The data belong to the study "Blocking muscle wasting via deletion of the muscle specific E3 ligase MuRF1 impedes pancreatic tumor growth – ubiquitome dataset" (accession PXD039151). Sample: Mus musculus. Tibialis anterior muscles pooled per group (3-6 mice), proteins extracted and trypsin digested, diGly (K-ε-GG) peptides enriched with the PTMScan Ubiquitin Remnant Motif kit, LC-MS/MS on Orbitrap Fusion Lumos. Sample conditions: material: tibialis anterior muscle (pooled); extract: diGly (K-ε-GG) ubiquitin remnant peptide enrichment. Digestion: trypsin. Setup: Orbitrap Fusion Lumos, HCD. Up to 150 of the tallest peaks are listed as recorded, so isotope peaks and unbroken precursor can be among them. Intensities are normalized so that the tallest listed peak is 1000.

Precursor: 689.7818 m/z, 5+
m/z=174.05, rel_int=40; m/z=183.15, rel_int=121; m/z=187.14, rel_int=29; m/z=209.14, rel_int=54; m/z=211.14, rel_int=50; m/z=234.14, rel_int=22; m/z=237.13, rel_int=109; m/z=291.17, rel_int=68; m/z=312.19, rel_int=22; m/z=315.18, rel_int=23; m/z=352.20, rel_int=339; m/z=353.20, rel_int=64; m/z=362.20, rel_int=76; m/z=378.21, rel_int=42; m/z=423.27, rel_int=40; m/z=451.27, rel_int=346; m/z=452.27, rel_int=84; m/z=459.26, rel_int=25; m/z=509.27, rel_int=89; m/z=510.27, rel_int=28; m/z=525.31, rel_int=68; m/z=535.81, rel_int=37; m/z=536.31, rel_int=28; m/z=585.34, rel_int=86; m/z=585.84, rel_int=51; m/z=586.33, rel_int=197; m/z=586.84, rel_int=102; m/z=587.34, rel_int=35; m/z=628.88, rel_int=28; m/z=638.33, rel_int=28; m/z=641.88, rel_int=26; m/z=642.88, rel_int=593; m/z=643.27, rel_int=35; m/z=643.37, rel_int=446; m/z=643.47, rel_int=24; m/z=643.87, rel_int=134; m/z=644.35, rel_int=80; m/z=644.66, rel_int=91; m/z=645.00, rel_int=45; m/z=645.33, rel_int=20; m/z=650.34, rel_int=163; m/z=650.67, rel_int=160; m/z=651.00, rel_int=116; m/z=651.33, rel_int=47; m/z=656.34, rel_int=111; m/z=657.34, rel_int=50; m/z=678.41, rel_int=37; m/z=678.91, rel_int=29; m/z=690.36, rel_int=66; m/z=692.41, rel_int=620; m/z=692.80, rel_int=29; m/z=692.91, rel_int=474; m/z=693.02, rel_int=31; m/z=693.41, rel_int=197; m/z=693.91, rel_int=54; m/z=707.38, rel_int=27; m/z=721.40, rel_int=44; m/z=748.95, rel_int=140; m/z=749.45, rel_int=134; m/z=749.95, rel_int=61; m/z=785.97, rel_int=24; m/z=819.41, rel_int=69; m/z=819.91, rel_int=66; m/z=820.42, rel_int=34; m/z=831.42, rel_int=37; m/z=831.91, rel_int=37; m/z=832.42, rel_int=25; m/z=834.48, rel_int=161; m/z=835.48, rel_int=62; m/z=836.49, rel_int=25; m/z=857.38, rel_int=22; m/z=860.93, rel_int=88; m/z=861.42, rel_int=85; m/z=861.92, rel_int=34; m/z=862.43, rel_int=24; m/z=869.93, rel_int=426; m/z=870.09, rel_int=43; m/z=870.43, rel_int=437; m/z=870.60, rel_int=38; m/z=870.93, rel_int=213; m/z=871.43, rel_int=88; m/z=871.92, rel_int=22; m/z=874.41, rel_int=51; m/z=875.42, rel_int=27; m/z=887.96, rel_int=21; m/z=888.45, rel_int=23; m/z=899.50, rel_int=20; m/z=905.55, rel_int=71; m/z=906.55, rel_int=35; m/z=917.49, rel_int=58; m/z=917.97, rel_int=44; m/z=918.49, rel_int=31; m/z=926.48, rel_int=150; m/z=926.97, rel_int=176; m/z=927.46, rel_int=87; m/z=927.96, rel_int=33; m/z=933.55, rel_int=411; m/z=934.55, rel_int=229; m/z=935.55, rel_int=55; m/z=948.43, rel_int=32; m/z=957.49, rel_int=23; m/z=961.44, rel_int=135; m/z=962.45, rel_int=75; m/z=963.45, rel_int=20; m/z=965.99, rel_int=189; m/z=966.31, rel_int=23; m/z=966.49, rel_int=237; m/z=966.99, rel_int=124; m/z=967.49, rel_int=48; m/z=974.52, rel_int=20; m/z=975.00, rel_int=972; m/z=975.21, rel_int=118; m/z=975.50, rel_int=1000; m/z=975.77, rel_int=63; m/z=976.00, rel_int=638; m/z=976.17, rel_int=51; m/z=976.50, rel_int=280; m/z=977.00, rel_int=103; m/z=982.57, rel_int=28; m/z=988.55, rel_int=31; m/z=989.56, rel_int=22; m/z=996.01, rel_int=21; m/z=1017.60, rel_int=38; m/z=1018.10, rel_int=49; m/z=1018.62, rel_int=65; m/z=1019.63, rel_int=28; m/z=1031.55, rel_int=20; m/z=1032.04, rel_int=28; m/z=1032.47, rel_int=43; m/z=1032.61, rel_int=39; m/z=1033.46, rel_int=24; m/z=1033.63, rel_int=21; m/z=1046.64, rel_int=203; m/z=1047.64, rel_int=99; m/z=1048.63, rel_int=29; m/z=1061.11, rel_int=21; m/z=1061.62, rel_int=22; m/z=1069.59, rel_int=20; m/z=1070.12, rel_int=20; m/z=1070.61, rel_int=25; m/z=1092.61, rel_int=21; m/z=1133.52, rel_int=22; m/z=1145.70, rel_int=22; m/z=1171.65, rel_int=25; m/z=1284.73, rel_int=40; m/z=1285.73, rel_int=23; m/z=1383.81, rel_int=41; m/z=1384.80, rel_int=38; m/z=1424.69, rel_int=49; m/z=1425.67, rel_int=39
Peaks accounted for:
y2: 234.14
y3: 291.17
y4: 362.20
y5: 509.27
y6: 656.34
y7: 874.41
y8: 961.44
y9: 1032.47
y10: 1133.52
y13: 1424.69
y15 2+: 819.41
y16 2+: 869.93
y17 2+: 926.48
y18 2+: 975.00
y18 3+: 650.34
y19 2+: 1031.55
b3: 352.20
b4: 451.27
b11: 1171.65
b11 2+: 586.33
b12: 1284.73
b12 2+: 642.88
b13: 1383.81
b13 2+: 692.41
b14 2+: 748.95
y6-H2O: 638.33
y7-NH3: 857.38
y16-H2O 2+: 860.93
y17-NH3 2+: 917.97
y18-H2O 2+: 965.99
a2: 187.14
a4: 423.27
int. PI-CO: 183.15
int. HV-CO: 209.14
int. PI: 211.14
int. HV: 237.13
int. PIT: 312.19
int. TGR: 315.18
int. PITGR: 525.31
b3 isotope: 353.20
b4 isotope: 452.27
y5 isotope: 510.27
b11 2+ isotope: 586.84
b11 2+ 2nd isotope: 587.34
b12 2+ isotope: 643.37
b12 2+ 2nd isotope: 643.87
y18 3+ isotope: 650.67
y18 3+ 2nd isotope: 651.00
y6 isotope: 657.34
b13 2+ isotope: 692.91
b13 2+ 2nd isotope: 693.41
b13 2+ 3rd isotope: 693.91
b14 2+ isotope: 749.45
b14 2+ 2nd isotope: 749.95
y15 2+ isotope: 819.91
y16-H2O 2+ isotope: 861.42
y16-H2O 2+ 2nd isotope: 861.92
y16-H2O 2+ 3rd isotope: 862.43
y16 2+ isotope: 870.43
y16 2+ 2nd isotope: 870.93
y16 2+ 3rd isotope: 871.43
y7 isotope: 875.42
y8 isotope: 962.45
y8 2nd isotope: 963.45
y18-H2O 2+ isotope: 966.49
y18-H2O 2+ 2nd isotope: 966.99
y18-H2O 2+ 3rd isotope: 967.49
y18 2+ isotope: 975.50
y18 2+ 2nd isotope: 976.00
y18 2+ 3rd isotope: 976.50
y19 2+ isotope: 1032.04
b12 isotope: 1285.73
First choice: TIHVPAGRPIELVIPITGRPPPTASW(diox)FFAGSK (prob. 0.90)
Precursor mass error: +0.2 ppm
Bonds covered: 19 of 31
Precursor neutral mass: 3443.873 Da
Order not fixed by the main ion series: T1-H3, P5-E11, G18-R19, S31-K32